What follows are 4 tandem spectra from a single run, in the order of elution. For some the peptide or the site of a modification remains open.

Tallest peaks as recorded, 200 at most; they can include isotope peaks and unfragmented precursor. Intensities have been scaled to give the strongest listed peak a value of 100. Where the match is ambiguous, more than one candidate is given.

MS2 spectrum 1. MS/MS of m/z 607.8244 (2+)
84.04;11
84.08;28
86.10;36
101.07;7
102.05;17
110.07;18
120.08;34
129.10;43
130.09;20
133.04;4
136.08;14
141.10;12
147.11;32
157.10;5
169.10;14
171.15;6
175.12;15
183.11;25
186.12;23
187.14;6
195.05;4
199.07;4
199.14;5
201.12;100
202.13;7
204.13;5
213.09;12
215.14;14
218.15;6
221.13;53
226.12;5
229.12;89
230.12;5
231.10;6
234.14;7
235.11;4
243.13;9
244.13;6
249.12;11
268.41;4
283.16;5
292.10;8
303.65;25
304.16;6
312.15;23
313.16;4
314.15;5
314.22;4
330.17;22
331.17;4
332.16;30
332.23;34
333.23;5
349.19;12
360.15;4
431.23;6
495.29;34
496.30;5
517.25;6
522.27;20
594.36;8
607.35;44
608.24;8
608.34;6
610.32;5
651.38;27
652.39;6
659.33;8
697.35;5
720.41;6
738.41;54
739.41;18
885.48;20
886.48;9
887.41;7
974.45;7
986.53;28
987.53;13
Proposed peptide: VETFSGVYK(cam)K - moderate, 75%; anything else - very weak, 25%
What each peak is: E-H2O immonium 84.04; K-NH3 immonium 84.08; E immonium 102.05; F immonium 120.08; y1-H2O 129.10; y1-NH3 130.09; Y immonium 136.08; y1 147.11; internal GV 157.10; a2 201.12; a2 M+1 202.13; internal ET-H2O 213.09; internal TF-CO 221.13; b2 229.12; b2 M+1 230.12; internal ET 231.10; internal FS 235.11; internal SGV 244.13; internal TF 249.12; b3-H2O 312.15; b3-H2O M+1 313.16; y2-H2O 314.22; b3 330.17; y2 332.23; y2 M+1 333.23; internal YK(cam) 349.19; y3 495.29; y3 M+1 496.30; y4 594.36; y5 651.38; y5 M+1 652.39; y6-H2O 720.41; y6 738.41; y6 M+1 739.41; y7 885.48; y7 M+1 886.48; y8 986.53; y8 M+1 987.53

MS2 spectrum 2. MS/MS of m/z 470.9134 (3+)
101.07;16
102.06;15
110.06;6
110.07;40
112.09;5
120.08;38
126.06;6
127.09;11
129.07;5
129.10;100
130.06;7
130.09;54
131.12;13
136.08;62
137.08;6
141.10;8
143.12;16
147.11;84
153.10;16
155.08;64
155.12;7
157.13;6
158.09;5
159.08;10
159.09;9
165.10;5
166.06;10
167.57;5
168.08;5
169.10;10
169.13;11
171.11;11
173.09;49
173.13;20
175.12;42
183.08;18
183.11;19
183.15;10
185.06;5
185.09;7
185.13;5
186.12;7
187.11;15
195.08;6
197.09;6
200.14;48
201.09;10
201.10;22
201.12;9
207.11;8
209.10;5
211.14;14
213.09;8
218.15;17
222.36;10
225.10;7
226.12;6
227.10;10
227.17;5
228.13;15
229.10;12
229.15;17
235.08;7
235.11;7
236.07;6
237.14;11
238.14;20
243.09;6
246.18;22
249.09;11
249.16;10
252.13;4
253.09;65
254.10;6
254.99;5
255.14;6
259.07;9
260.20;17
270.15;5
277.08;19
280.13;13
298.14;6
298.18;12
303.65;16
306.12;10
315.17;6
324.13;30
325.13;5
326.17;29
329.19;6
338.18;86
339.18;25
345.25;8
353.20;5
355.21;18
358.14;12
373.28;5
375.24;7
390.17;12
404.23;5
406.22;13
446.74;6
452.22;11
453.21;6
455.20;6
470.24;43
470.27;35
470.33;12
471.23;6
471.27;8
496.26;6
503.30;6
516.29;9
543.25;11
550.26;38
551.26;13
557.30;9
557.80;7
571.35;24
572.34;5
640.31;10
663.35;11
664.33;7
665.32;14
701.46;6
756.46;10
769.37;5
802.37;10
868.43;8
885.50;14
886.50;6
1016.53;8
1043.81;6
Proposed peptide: EAPPMEK(cam)PEVVK - moderate, 75%; anything else - very weak, 25%
What each peak is: a1 102.06; y1-H2O 129.10; y1-NH3 130.09; y1 147.11; a2 173.09; y3 2+ 173.13; b2-H2O 183.08; b2 201.09; y2-NH3 229.15; y2 246.18; a3 270.15; b3-H2O 280.13; b3 298.14; internal PEV 326.17; y3 345.25; internal PME 358.14; y9 2+ 557.30; y9 2+ M+1 557.80; y5 571.35; y5 M+1 572.34; internal PPMEK(cam) 640.31; y6 756.46; y7 885.50; y7 M+1 886.50; y8 1016.53

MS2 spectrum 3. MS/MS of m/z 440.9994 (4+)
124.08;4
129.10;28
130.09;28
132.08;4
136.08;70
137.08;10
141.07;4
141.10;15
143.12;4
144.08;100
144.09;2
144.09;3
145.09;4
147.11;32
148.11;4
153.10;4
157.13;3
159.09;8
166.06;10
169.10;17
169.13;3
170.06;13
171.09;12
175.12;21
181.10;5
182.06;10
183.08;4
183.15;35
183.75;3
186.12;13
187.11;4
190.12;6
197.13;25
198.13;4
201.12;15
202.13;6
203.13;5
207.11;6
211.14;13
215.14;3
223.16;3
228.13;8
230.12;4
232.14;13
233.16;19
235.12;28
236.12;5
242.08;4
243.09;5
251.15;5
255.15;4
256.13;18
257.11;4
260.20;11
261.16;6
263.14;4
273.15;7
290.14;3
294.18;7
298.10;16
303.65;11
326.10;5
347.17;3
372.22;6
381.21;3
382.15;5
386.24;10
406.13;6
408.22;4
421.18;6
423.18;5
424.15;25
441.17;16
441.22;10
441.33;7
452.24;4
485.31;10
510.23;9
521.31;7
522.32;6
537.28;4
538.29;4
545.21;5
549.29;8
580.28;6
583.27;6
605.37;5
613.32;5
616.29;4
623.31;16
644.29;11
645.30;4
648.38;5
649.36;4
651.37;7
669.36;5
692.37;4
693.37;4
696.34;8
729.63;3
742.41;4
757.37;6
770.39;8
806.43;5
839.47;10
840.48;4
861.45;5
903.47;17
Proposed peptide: VSK(cam)IYPLPHM(ox)YVIK - strong, 85%; anything else - very weak, 15%
Bond coverage: 9 of 13
What each peak is: y1-H2O 129.10; y1-NH3 130.09; Y immonium 136.08; Y immonium M+1 137.08; y1 147.11; y1 M+1 148.11; b2-H2O 169.10; b2 187.11; y2 260.20; b3 372.22; internal PHM(ox) 382.15; internal SK(cam)I 386.24; y7 2+ 452.24; b4 485.31; internal PHM(ox)Y 545.21; y5-CH4SO 605.37; internal PHM(ox)YV 644.29; b5 648.38; y5 669.36; internal PHM(ox)YVI 757.37; y6 806.43; y7-CH4SO 839.47; y7-CH4SO M+1 840.48; y7 903.47

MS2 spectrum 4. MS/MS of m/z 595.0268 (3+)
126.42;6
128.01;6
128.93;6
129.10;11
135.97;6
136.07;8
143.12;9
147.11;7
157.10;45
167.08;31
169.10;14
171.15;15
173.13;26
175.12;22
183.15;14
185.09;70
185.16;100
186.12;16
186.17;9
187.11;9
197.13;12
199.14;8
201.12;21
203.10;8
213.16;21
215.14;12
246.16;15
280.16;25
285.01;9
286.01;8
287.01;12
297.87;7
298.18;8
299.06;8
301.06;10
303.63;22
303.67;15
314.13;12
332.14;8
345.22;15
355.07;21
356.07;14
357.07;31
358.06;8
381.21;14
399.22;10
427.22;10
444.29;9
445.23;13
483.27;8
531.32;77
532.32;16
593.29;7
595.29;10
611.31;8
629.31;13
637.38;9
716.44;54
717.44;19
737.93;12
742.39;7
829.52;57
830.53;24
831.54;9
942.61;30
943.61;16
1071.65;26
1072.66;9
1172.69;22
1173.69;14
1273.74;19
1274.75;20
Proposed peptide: VLPSITTEILK(cam)SVVAR - strong, 90%
Bond coverage: 12 of 15
What each peak is: internal PS-CO 157.10; internal PS-H2O 167.08; internal SV-H2O 169.10; internal VV-CO 171.15; internal SI-CO 173.13; y1 175.12; internal PS 185.09; a2 185.16; a2 M+1 186.17; internal SV 187.11; internal IT-H2O 197.13; internal VV 199.14; internal SI 201.12; internal TT 203.10; b2 213.16; internal IT 215.14; y2 246.16; internal LPS-H2O 280.16; internal LPS 298.18; internal TTE-H2O 314.13; internal TTE 332.14; y3 345.22; internal PSIT 399.22; y4 444.29; internal ITTE 445.23; y5 531.32; y5 M+1 532.32; internal PSITTE 629.31; y11 2+ 637.38; y6 716.44; y6 M+1 717.44; y7 829.52; y7 M+1 830.53; y8 942.61; y8 M+1 943.61; y9 1071.65; y9 M+1 1072.66; y10 1172.69; y10 M+1 1173.69; y11 1273.74; y11 M+1 1274.75

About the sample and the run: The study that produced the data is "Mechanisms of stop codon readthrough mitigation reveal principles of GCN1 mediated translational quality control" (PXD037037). Organisms in this study: Caenorhabditis elegans and Homo sapiens. The proteins underwent trypsin digestion. How were the spectra acquired? On Q Exactive HF, using HCD.